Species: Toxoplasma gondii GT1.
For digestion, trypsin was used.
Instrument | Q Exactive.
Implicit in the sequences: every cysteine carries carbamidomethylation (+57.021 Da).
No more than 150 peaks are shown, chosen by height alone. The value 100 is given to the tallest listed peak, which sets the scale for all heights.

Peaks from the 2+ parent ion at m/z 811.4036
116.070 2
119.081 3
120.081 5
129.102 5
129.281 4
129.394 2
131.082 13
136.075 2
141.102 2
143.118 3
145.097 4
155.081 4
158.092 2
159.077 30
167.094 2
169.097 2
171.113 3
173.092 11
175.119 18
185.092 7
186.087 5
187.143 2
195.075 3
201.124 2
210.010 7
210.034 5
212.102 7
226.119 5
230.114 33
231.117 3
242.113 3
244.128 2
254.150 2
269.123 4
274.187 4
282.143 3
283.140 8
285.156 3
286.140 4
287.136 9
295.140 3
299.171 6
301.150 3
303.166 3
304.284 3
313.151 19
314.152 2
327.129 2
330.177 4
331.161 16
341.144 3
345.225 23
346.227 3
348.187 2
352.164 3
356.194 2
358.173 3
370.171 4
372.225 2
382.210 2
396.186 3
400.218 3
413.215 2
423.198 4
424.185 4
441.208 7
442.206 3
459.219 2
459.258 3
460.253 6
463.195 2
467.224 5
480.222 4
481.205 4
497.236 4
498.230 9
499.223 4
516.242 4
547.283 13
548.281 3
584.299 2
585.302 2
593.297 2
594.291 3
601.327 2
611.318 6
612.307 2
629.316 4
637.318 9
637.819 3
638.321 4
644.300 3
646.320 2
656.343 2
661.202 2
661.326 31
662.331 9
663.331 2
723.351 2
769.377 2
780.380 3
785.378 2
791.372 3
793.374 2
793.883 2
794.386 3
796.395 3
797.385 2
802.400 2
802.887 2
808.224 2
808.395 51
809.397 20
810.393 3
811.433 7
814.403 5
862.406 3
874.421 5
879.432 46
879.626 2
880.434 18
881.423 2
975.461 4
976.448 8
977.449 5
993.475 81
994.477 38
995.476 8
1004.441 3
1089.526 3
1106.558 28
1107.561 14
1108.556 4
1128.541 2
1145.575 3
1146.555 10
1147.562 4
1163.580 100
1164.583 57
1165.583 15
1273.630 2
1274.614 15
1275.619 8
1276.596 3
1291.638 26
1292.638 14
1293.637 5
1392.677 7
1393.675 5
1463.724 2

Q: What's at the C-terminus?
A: R = arginine.

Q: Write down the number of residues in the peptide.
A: Its length is 16 residues.

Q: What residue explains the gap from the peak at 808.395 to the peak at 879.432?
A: The distance between the peaks is 71.037, which fits the residue mass of alanine (A), 71.037.

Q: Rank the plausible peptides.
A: {"SAATQGLNAFNSDAVR": "99%"}

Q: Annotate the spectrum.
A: 175.12 y1, 274.19 y2, 345.23 y3, 460.25 y4, 547.28 y5, 661.33 y6, 808.40 y7, 879.43 y8, 993.48 y9, 497.24 y9++, 1106.56 y10, 1163.58 y11, 1291.64 y12, 646.32 y12++, 1392.68 y13, 1463.72 y14, 159.08 b2, 230.11 b3, 331.16 b4, 459.22 b5, 516.24 b6, 814.40 b9, 158.09 y1-NH3, 644.30 y6-NH3, 791.37 y7-NH3, 862.41 y8-NH3, 975.46 y9-H2O, 976.45 y9-NH3, 1089.53 y10-NH3, 1145.58 y11-H2O, 1146.56 y11-NH3, 1273.63 y12-H2O, 1274.61 y12-NH3, 637.32 y12-H2O++, 212.10 b3-H2O, 313.15 b4-H2O, 441.21 b5-H2O, 498.23 b6-H2O, 611.32 b7-H2O, 796.40 b9-H2O, 797.39 b9-NH3, 131.08 a2, 303.17 a4, 802.40 parent-H2O++, 802.89 parent-NH3++, 143.12 internal GL-CO, 145.10 internal AT-CO, 155.08 internal AT-H2O, 171.11 internal GL, 173.09 internal AT, 186.09 internal QG, 226.12 internal AAT-H2O, 244.13 internal AAT, 269.12 internal TQG-H2O, 283.14 internal ATQ-H2O, 285.16 internal GLN, 286.14 internal DAV, 287.14 internal TQG, 299.17 internal QGL, 301.15 internal ATQ, 356.19 internal GLNA, 358.17 internal ATQG, 400.22 internal TQGL, 413.22 internal QGLN, 120.08 F immonium, 231.12 b3 iso1, 314.15 b4-H2O iso1, 346.23 y3 iso1, 637.82 y12-H2O++ iso1, 638.32 y12-H2O++ iso2, 662.33 y6 iso1, 663.33 y6 iso2, 809.40 y7 iso1, 810.39 y7 iso2, 880.43 y8 iso1, 977.45 y9-NH3 iso1, 994.48 y9 iso1, 995.48 y9 iso2, 1107.56 y10 iso1, 1108.56 y10 iso2, 1147.56 y11-NH3 iso1, 1164.58 y11 iso1, 1165.58 y11 iso2, 1275.62 y12-NH3 iso1, 1292.64 y12 iso1, 1293.64 y12 iso2, 1393.68 y13 iso1

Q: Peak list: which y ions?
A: y1, y2, y3, y4, y5, y6, y7, y8, y9, y10, y11, y12, y13 and y14.